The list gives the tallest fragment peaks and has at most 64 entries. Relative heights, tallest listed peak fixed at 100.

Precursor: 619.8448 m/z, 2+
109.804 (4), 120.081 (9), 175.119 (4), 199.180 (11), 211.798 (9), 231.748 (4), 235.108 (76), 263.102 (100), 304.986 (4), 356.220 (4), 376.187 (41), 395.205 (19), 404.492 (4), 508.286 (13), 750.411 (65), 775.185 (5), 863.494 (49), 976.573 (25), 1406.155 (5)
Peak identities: none made
Best candidate: unidentified
Precursor neutral mass: 1237.675 Da

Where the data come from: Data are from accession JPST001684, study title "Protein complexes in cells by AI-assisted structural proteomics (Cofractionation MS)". Organism(s): Bacillus subtilis subsp. subtilis str. 168. Conditions of this sample: strain: 168. Digest: trypsin. Run on Q Exactive.